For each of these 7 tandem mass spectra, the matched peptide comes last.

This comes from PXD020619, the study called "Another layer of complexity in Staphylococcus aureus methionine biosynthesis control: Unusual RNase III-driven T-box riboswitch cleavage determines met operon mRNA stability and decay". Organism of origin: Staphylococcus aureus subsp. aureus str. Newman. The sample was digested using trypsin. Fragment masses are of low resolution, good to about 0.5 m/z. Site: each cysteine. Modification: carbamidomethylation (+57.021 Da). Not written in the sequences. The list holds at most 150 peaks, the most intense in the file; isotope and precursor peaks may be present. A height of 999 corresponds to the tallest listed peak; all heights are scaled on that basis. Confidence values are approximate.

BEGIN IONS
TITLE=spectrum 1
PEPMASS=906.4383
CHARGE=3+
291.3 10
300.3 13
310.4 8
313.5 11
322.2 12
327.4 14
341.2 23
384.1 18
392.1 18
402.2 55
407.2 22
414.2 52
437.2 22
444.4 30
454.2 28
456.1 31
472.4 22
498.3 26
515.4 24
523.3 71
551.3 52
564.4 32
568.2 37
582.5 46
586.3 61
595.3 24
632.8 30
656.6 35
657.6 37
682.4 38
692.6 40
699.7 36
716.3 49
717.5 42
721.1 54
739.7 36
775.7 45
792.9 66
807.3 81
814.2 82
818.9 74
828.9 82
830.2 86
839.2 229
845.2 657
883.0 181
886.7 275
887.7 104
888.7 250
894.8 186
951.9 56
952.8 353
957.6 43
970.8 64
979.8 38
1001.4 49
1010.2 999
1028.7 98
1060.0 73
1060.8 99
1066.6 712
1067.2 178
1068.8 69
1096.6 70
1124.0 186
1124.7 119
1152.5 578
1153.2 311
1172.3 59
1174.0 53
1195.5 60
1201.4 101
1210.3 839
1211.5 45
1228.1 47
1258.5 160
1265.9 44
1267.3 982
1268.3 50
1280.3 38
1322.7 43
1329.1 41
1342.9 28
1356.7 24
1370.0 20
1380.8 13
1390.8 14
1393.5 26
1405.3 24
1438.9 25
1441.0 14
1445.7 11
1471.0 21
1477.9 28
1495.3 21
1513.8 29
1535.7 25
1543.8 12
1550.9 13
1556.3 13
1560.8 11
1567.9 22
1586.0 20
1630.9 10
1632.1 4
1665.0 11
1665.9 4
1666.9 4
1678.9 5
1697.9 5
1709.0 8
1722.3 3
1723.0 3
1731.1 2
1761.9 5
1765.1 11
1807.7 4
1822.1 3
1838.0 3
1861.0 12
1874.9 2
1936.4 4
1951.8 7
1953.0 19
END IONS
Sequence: ALNDGDIDMNAFQHFAFLDQYK[Label:13C(6)15N(2)]K[Label:13C(6)15N(2)] (secure, 99%)
Mods: a heavy SILAC label on K22 and a heavy SILAC label on K23
Formula: C110[13C]12H177N27[15N]4O37S
Mass error: +0.2 ppm
Backbone bonds with an ion: 13 of 22
Fragment ions: b4 414.2 | y3-NH3 437.2 | y4-H2O 564.4 | b6-H2O 568.2 | y4 582.5 | b6 586.3 | y11++ 721.1 | y20+++ 807.3 | b8 814.2 | y13++ 830.2 | y21-H2O+++ 839.2 | y21+++ or b15++ 845.2 | y22+++ 883.0 | y14++ 886.7 | y15++ 952.8 | y7 957.6 | y16++ 1010.2 | y8 1028.7 | y17++ 1066.6 | y19++ 1152.5 | y20-H2O++ 1201.4 | y20++ 1210.3 | y21-H2O++ or y21-NH3++ 1258.5 | y21++ 1267.3

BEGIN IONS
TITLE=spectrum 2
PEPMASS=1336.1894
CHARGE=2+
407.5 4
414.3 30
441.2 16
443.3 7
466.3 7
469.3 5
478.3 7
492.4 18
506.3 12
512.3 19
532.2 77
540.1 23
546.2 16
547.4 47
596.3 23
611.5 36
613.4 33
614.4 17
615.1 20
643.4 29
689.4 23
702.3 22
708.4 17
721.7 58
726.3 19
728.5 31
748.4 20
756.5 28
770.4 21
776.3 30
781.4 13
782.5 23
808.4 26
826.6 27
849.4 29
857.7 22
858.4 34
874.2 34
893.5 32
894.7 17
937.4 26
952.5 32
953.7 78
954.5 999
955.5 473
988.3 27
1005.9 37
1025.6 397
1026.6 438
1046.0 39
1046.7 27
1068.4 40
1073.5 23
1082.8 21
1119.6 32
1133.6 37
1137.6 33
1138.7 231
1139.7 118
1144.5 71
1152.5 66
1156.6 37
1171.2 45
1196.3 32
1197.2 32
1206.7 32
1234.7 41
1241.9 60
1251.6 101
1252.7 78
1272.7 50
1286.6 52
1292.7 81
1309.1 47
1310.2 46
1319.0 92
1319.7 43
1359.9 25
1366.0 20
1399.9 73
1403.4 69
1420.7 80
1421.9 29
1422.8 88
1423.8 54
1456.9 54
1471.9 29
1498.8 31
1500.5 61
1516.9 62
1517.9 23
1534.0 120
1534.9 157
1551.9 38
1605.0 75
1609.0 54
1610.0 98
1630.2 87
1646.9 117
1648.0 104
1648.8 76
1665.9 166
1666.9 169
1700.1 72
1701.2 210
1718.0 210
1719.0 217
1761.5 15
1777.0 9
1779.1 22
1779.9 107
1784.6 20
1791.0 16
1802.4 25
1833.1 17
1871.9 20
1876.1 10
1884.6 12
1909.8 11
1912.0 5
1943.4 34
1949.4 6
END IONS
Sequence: IVTSELSYLGGEGNLLAPDETVLDR[Label:13C(6)15N(4)] (secure, 99%)
Mods: a heavy SILAC label on R25
Formula: C110[13C]6H189N25[15N]4O42
Mass error: +0.6 ppm
Backbone bonds with an ion: 11 of 24
Fragment ions: y5-NH3 596.3 | y5 613.4 | y5 13C 614.4 | b6 643.4 | b8 893.5 | y8 954.5 | y8 13C 955.5 | y9 1025.6 | y10 1138.7 | y10 13C 1139.7 | y11-NH3 1234.7 | y11 1251.6 | y11 13C 1252.7 | b14 1420.7 | b14 13C 1421.9 | y13 1422.8 | y13 13C 1423.8 | b15-NH3 1516.9 | b15-NH3 13C 1517.9 | y14 1551.9 | y15 1609.0 | b16 1646.9 | b16 13C 1648.0 | y16 1665.9 | y16 13C 1666.9 | b17 1718.0 | b17 13C 1719.0 | y17 1779.1

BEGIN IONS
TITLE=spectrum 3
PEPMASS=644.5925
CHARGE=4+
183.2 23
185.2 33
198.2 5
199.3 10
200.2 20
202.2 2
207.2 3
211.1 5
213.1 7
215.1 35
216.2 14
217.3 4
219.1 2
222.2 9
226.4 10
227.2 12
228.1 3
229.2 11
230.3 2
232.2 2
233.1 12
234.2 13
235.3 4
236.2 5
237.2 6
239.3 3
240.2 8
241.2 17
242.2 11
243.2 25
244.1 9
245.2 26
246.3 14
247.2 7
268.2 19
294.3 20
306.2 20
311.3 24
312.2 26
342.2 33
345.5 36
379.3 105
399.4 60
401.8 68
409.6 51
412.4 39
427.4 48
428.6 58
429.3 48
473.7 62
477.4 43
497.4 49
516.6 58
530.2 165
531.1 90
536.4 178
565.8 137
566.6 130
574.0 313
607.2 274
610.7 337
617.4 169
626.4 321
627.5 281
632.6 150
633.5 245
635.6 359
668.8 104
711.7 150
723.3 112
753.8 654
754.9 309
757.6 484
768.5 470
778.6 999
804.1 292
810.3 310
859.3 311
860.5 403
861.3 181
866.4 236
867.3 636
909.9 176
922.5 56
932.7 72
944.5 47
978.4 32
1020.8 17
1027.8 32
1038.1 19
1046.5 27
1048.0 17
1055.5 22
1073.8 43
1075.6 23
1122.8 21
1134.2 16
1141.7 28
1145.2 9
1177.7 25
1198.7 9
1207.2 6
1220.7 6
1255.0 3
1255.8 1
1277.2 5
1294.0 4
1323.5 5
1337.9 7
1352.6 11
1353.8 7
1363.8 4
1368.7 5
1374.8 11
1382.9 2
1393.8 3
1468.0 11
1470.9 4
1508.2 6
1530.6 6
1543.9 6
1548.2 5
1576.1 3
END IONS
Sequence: EVHHVACLLAYGANAIVPYLAQR[Label:13C(6)15N(4)] (secure, 99%)
Mods: a heavy SILAC label on R23
Formula: C110[13C]6H181N29[15N]4O31S
Mass error: +0.2 ppm
Backbone bonds with an ion: 10 of 22
Fragment ions: y1 185.2 | y6++ 379.3 | b8++ 473.7 | y4 497.4 | b9++ 530.2 | b15+++ 536.4 | b10++ 565.8 | b16+++ 574.0 | b17+++ 607.2 | y12-NH3++ or b18-H2O+++ 633.5 | b13++ 711.7 | y13++ 723.3 | y6 757.6 | b14++ 768.5 | b15++ 804.1 | b16++ 860.5 | b17++ 909.9

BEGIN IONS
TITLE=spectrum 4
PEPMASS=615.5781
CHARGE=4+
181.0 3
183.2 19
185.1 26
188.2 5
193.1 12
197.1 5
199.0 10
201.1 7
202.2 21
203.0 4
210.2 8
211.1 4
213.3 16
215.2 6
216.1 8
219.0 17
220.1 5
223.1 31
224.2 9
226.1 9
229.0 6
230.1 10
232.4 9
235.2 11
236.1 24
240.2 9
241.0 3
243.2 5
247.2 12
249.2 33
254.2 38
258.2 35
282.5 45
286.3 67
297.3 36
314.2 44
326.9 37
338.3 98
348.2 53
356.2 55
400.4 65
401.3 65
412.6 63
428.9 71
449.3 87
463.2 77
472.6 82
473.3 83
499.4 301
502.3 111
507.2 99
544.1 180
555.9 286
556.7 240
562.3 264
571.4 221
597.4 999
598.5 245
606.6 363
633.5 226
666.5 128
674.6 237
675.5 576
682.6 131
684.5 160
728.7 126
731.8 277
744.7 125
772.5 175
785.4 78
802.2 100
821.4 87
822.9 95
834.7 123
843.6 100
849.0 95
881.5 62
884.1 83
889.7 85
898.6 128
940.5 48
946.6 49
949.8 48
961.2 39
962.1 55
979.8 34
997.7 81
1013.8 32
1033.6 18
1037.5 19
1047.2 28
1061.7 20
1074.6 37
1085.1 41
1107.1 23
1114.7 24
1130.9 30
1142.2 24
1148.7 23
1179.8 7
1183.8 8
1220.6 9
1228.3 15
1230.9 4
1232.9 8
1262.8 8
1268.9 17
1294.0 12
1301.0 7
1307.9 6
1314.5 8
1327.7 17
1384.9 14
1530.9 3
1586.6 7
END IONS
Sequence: QLVDEIAEVLSNSVSTVIVDYR[Label:13C(6)15N(4)] (secure, 99%)
Mods: a heavy SILAC label on R22
Formula: C101[13C]6H177N23[15N]4O38
Mass error: +0.1 ppm
Backbone bonds with an ion: 10 of 21
Fragment ions: y1 185.1 | y5++ 338.3 | y2 348.2 | y3 463.2 | b9++ 499.4 | b10++ 555.9 | y4 562.3 | y12-H2O++ 666.5 | y5 675.5 | y13++ 731.8 | y14-H2O++ 772.5 | b16-H2O++ 834.7 | b16++ 843.6 | b17-H2O++ 884.1 | b8 898.6 | b18++ 949.8 | b9 997.7 | y10 1148.7

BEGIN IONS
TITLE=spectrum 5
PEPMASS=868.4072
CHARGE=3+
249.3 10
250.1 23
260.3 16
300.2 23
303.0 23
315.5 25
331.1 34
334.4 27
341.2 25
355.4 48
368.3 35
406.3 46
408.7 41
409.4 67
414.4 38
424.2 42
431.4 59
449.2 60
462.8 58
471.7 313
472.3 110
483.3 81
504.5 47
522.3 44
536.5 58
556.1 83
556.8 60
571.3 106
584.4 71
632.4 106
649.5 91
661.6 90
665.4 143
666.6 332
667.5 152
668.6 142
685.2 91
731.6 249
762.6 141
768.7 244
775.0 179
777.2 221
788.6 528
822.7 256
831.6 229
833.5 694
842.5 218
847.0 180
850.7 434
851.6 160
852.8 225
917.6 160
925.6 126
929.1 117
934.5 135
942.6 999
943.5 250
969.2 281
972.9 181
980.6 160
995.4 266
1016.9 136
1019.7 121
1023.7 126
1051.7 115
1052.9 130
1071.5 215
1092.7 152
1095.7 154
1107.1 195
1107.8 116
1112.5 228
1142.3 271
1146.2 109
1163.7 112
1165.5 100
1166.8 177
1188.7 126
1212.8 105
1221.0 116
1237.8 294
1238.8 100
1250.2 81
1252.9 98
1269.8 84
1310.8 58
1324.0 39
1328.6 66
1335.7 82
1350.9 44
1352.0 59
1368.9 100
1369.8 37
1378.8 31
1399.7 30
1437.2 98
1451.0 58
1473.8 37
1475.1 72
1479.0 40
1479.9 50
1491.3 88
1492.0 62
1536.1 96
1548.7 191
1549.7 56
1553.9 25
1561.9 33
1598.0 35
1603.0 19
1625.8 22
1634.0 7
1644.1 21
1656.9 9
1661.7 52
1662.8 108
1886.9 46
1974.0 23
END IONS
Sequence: TSDSEFTMDNSLYGLPQGSAFSLK[Label:13C(6)15N(2)] (probable, 90%)
Mods: a heavy SILAC label on K24
Formula: C107[13C]6H171N25[15N]2O41S
Mass error: +0.4 ppm
Backbone bonds with an ion: 11 of 23
Fragment ions: y3 355.4 | y9++ 471.7 | b14++ 775.0 | b15-H2O++ 822.7 | b15++ 831.6 | y16++ 852.8 | y9-NH3 925.6 | y9 942.6 | y9 13C 943.5 | y18++ 969.2 | b18++ 972.9 | b20++ 1051.7 | y11-NH3 1095.7 | y20++ 1107.1 | y11 1112.5 | b12 1328.6 | b14 1548.7 | b14 13C 1549.7 | b15 1661.7 | b17 1886.9

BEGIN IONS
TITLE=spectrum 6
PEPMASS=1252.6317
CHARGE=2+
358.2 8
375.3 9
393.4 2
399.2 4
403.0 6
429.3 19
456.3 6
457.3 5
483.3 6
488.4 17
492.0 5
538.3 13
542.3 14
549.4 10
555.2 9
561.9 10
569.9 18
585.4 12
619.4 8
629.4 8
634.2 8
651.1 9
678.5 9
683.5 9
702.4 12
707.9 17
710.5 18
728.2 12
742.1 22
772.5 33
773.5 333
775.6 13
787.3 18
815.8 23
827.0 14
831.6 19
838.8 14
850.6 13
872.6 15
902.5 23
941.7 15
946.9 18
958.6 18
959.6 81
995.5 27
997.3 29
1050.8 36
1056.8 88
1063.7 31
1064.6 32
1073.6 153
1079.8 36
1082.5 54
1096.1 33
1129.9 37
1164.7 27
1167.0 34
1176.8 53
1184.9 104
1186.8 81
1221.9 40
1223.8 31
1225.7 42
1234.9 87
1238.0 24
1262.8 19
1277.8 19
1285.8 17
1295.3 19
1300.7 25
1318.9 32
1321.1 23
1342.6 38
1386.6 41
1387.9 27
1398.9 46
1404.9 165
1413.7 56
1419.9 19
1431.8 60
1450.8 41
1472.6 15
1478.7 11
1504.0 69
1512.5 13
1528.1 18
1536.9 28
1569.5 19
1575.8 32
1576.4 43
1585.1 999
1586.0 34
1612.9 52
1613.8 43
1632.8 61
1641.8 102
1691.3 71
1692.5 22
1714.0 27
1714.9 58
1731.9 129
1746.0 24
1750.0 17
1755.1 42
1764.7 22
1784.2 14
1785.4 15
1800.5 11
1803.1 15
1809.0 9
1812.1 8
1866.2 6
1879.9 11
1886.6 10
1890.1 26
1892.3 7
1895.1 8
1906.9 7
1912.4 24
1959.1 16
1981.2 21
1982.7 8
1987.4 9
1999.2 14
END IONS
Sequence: TVIADDSGLEVFALNGEPGIYSAR[Label:13C(6)15N(4)] (secure, 99%)
Mods: a heavy SILAC label on R24
Formula: C104[13C]6H172N24[15N]4O38
Mass error: +0.7 ppm
Backbone bonds with an ion: 11 of 23
Fragment ions: y7 773.5 | y8 902.5 | y9 959.6 | y10 1073.6 | b11-H2O 1082.5 | y21++ 1096.1 | y11 1186.8 | b13-H2O 1300.7 | b13 1318.9 | y13 1404.9 | b14 1431.8 | y14 1504.0 | y15 1632.8 | b17-H2O 1714.0 | b17-NH3 1714.9 | b17 1731.9 | y16 1746.0 | y18 1890.1

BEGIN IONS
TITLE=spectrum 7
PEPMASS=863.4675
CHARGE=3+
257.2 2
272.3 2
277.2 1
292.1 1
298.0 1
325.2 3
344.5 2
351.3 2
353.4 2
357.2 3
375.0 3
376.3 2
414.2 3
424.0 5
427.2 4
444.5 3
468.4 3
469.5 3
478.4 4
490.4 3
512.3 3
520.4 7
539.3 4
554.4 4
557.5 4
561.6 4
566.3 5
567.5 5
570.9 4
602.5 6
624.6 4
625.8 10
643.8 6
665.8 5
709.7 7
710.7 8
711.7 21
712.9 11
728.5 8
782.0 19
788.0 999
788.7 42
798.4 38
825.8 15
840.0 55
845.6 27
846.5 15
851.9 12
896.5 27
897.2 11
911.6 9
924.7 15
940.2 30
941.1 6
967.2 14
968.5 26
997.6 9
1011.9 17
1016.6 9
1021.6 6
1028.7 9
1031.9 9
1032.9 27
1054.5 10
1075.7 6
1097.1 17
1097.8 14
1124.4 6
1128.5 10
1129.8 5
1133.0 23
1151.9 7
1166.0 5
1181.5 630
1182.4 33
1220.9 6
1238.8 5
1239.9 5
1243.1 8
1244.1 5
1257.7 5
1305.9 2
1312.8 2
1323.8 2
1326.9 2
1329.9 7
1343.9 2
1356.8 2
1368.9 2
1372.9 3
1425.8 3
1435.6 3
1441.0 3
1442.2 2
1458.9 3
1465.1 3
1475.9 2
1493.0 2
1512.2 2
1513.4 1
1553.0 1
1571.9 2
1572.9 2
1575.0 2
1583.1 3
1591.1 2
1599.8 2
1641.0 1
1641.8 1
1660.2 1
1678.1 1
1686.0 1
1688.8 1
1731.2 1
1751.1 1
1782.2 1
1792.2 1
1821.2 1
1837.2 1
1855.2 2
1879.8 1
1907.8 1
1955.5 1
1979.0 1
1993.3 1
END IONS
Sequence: NLPAEESYFLFYINR[Label:13C(6)15N(4)]PSIIVGK[Label:13C(6)15N(2)] (probable, 90%)
Mods: a heavy SILAC label on R15 and a heavy SILAC label on K22
Formula: C110[13C]12H184N22[15N]6O33
Mass error: +0.1 ppm
Backbone bonds with an ion: 4 of 21
Fragment ions: y20+++ 788.0 | y16++ 968.5 | y17++ 1032.9 | y19++ 1133.0 | y20++ 1181.5